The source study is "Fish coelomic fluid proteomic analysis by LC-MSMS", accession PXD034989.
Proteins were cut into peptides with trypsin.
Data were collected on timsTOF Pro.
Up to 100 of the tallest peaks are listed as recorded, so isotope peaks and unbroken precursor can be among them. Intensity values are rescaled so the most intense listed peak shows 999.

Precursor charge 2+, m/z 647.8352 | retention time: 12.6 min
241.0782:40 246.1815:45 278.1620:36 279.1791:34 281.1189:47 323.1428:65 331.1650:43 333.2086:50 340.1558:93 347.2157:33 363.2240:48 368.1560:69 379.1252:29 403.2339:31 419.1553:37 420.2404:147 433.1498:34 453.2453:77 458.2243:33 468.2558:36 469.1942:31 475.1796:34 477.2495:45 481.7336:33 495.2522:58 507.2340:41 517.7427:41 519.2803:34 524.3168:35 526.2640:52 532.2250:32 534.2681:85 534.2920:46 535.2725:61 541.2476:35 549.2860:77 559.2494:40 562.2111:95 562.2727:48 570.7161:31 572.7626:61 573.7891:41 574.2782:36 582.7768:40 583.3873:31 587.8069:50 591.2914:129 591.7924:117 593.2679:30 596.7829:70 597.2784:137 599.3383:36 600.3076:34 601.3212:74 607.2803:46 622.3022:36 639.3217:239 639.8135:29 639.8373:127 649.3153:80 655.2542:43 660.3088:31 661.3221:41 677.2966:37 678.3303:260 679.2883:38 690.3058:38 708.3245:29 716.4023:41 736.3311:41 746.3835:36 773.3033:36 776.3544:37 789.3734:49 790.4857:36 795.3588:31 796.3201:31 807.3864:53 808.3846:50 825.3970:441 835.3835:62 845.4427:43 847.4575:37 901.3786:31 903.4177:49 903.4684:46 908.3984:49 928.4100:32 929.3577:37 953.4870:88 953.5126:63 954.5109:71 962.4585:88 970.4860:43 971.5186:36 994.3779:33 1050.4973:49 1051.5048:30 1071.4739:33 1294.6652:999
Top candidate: LNNKFEESSVK (0.99)
Modifications: none; Calculated monoisotopic mass: 1293.6565 Da; Mass error: -0.5 ppm; Bonds covered: 9 of 10; Residues the ladder does not order: V10-K11
Matched peaks: 246.1815 -> y2, 333.2086 -> y3, 420.2404 -> y4, 453.2453 -> b4-NH3, 477.2495 -> y8++, 481.7336 -> b8++, 534.2681 -> y9++, 549.2860 -> y5, 582.7768 -> y10-NH3++, 591.2914 -> y10++, 591.7924 -> y10++ isotope, 599.3383 -> b5-H2O, 600.3076 -> b5-NH3, 639.3217 -> prec-NH3++, 660.3088 -> y6-H2O, 678.3303 -> y6, 746.3835 -> b6, 807.3864 -> y7-H2O, 808.3846 -> y7-H2O isotope, 825.3970 -> y7, 953.4870 -> y8, 962.4585 -> b8, 1050.4973 -> y9-NH3, 1051.5048 -> y9-NH3 isotope, 1294.6652 -> prec